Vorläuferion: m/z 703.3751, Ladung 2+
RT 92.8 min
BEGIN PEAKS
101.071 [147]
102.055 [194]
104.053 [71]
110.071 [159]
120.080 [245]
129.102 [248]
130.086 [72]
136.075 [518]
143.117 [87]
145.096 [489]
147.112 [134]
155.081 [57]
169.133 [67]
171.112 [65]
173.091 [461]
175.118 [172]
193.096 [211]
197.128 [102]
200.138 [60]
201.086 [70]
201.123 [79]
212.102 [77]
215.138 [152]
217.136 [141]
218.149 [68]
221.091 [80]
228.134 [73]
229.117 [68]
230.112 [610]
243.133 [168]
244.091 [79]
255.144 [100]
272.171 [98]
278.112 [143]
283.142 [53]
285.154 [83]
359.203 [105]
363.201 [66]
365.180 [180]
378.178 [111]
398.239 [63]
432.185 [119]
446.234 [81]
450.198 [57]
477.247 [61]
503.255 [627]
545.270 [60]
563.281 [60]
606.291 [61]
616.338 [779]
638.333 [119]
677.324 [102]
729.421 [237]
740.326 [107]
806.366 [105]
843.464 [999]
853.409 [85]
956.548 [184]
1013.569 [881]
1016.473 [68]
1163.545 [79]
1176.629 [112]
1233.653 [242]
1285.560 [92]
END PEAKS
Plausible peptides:
- TAGYGINILGSSPR, probability 99%
Calculated monoisotopic mass: 1404.7361 Da
Matched intensity: 70%
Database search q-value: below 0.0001
From protein: Complement component C9 (c9, A0A671XHX8)
Location: 157-170
Species: Sparus aurata
Residues whose order the peaks leave open: T1-A2
Ion assignments: y(1) at 175.118; y(2) at 272.171; y(3) at 359.203; y(4) at 446.234; y(5) at 503.255; y(6) at 616.338; y(7) at 729.421; y(8) at 843.464; y(9) at 956.548; y(10) at 1013.569; y(11) at 1176.629; y(12) at 1233.653; b(2) at 173.091; b(3) at 230.112; b(5) at 450.198; b(6) at 563.281; b(7) at 677.324; y(2)-NH3 at 255.144; b(2)-H2O at 155.081; b(3)-H2O at 212.102; b(5)-H2O at 432.185; b(6)-H2O at 545.270; a(2) at 145.096; int. GI-CO at 143.117; int. GI at 171.112; int. GY-CO at 193.096; int. IN-CO at 200.138; int. GY at 221.091; int. IN at 228.134; int. GYG at 278.112; int. GIN at 285.154; int. GINI at 398.239; immonium Y at 136.075

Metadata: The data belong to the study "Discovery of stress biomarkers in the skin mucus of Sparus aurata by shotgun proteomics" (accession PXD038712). Source species: Sparus aurata. Experimental condition: material: skin mucus; treatment: hypoxia. The digest was prepared with trypsin. The instrument used was Q Exactive.